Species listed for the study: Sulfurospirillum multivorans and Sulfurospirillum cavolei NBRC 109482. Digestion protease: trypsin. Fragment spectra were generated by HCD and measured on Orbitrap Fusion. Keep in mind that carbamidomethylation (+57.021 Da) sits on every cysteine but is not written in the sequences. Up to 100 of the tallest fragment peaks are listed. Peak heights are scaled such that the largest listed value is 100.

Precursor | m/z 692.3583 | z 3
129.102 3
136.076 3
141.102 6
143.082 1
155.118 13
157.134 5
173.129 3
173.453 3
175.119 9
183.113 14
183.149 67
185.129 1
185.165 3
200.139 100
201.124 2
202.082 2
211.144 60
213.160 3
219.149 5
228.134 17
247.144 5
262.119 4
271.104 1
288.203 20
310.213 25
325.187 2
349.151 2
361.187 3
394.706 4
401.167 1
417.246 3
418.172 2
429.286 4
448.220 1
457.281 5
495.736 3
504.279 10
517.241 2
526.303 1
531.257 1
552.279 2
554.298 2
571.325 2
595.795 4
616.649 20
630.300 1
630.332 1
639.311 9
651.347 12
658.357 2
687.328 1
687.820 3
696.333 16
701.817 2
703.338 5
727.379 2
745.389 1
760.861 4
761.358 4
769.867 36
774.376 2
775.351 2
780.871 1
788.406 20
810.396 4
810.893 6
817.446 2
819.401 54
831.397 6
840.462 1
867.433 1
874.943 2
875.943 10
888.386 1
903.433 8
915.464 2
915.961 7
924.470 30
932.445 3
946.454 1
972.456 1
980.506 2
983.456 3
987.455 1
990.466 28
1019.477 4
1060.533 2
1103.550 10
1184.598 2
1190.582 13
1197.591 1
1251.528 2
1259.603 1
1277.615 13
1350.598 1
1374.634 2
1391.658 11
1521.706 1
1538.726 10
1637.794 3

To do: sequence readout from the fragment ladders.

For the precursor at m/z 692.3583 in charge state 3+, the neutral mass is 2074.053 Da.

Take water plus a proton (19.018) as the start and read the y series from the C-terminus:
y1 175.119: +156.101 = R
y2 288.203: +113.084 = L/I
y3 417.246: +129.043 = E
y4 504.279: +87.033 = S
y5 651.347: +147.068 = F
y6 788.406: +137.059 = H
y7 903.433: +115.027 = D
y8 990.466: +87.033 = S
y9 1103.550: +113.084 = L/I
y10 1190.582: +87.032 = S
y11 1277.615: +87.033 = S
y12 1391.658: +114.043 = N
y13 1538.726: +147.068 = F
y14 1637.794: +99.068 = V
Last y -> MH+ (whole peptide): 437.27 = an open gap

b ladder (N-terminus first), start = proton (1.007):
b2 228.134: +227.127 = a gap that could be A + R, or L/I + N, or Q + V
b3 325.187: +97.053 = P

Given the precursor mass, the b ion at 325.187 and the y ion at 1637.794 break bonds that are 113.09 apart: L/I

Reading, N- to C-terminus: {227.127}PLVFNSSLSDHFSELR (unresolved stretches are given as masses). L is written for L/I.

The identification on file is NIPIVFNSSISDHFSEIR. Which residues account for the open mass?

NI weighs 227.127, for the gap of 227.127.
Peptide mass: 2074.048 Da (calculated).

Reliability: almost certain, 99%
Assignments: {"173.129": "int. SI-CO", "175.119": "y1", "183.113": "int. SI-H2O", "183.149": "int. IP-CO", "185.165": "int. IV-CO", "200.139": "a2", "201.124": "int. SI", "202.082": "int. NS", "211.144": "int. IP", "213.160": "int. IV", "219.149": "int. VF-CO", "228.134": "b2", "247.144": "int. VF", "262.119": "int. FN", "288.203": "y2", "310.213": "int. PIV", "325.187": "b3", "349.151": "int. FNS", "361.187": "int. VFN", "394.706": "y6 2+", "417.246": "y3", "448.220": "int. VFNS", "457.281": "int. PIVF", "495.736": "y8 2+", "504.279": "y4", "552.279": "y9 2+", "571.325": "int. PIVFN", "595.795": "y10 2+", "616.649": "y16 3+", "630.300": "y11-H2O 2+", "639.311": "y11 2+", "651.347": "y5", "658.357": "int. PIVFNS", "687.328": "y12-H2O 2+", "687.820": "y12-NH3 2+", "696.333": "y12 2+", "760.861": "y13-H2O 2+", "761.358": "y13-NH3 2+", "769.867": "y13 2+", "788.406": "y6", "810.396": "y14-H2O 2+", "810.893": "y14-NH3 2+", "819.401": "y14 2+", "867.433": "y15-NH3 2+", "875.943": "y15 2+", "903.433": "y7", "915.464": "y16-H2O 2+", "915.961": "y16-NH3 2+", "924.470": "y16 2+", "972.456": "y8-H2O", "990.466": "y8", "1103.550": "y9", "1190.582": "y10", "1259.603": "y11-H2O", "1277.615": "y11", "1374.634": "y12-NH3", "1391.658": "y12", "1521.706": "y13-NH3", "1538.726": "y13", "1637.794": "y14"}